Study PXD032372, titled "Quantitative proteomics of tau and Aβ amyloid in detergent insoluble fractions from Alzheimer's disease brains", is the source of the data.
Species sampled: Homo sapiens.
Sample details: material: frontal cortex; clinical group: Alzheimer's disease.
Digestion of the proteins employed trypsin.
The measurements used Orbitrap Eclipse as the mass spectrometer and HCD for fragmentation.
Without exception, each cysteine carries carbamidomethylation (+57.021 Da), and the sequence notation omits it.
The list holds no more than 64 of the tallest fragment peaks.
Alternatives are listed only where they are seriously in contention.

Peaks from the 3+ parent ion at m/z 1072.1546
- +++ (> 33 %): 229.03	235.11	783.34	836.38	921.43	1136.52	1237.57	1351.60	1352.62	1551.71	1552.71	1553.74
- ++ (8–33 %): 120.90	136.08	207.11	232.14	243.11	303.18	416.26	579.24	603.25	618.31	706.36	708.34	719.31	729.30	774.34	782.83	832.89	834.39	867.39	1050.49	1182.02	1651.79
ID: YAESQKEPQTCNQVSLNTSQSESSDLAGR
Probability correct: 99%
Molecular formula: C129H208N40O54S
Calculated monoisotopic mass: 3213.4480 Da
Error: -1.9 ppm
Matched intensity: 65%
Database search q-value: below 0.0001
From protein: Bridge-like lipid transfer protein family member 3B (BLTP3B, A0JNW5)
Protein positions: 734-762
Protein's organism: Homo sapiens
Identified fragments:
136.08 → immonium Y
207.11 → a2
232.14 → y2
235.11 → b2
243.11 → internal NQ
303.18 → y3
416.26 → y4
579.24 → b5
618.31 → y6
729.30 → internal PQTCNQ
774.34 → b13-NH3^2+
782.83 → b13^2+
834.39 → y8
836.38 → b7
867.39 → b15-NH3^2+
921.43 → y9
1136.52 → y11
1182.02 → b21-H2O^2+
1237.57 → y12
1351.60 → y13
1551.71 → y15
1552.71 → y15 isotope